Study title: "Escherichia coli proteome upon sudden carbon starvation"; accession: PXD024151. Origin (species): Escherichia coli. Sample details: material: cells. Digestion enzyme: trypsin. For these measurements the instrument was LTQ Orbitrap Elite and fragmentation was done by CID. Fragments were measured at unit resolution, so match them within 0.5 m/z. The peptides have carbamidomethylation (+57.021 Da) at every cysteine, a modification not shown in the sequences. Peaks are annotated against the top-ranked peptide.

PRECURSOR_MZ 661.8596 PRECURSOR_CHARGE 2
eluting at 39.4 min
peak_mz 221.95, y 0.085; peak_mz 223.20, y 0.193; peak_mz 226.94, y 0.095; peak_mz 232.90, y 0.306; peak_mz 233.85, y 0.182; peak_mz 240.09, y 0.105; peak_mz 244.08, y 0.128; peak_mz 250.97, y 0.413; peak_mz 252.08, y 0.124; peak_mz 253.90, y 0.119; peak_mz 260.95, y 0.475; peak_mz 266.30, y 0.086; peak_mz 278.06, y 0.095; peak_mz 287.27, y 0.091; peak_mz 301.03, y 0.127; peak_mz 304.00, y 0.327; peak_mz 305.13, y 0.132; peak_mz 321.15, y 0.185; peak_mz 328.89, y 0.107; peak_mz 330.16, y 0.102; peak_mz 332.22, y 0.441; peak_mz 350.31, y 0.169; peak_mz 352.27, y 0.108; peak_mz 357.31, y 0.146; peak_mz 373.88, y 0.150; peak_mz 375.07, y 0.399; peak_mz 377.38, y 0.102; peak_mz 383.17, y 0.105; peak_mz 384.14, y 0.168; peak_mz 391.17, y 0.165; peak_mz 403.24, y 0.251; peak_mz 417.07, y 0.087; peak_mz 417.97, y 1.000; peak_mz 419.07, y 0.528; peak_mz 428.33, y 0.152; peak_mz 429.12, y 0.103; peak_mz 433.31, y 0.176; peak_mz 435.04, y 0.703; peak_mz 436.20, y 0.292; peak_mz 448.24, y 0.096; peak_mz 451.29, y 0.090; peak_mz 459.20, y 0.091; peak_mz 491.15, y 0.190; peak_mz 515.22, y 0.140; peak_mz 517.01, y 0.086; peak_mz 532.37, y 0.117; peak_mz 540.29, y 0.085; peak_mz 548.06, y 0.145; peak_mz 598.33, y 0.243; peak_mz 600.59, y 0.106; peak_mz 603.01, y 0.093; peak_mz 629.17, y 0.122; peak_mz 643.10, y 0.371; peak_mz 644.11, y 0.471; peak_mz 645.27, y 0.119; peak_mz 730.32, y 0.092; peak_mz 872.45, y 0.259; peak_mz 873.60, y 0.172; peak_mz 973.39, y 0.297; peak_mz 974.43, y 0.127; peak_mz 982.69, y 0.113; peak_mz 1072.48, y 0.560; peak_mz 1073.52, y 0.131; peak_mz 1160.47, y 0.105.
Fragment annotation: 223.20 is a(2), 250.97 is b(2), 332.22 is b(3)-H2O, 350.31 is b(3), 433.31 is b(4)-H2O, 451.29 is b(4), 459.20 is y(4)-H2O, 548.06 is b(5), 872.45 is y(8), 873.60 is y(8) iso1, 973.39 is y(9), 974.43 is y(9) iso1, 1072.48 is y(10), 1073.52 is y(10) iso1
Sequence: HLVTPGIQDSQK
Reliability: 0.90
Monoisotopic mass: 1321.6990 Da | Precursor mass error: +4.3 ppm | Explained intensity: 25% | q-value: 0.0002 | From protein: Multidrug resistance protein MdtA (mdtA, Q8X7J5) | Residues: 350-361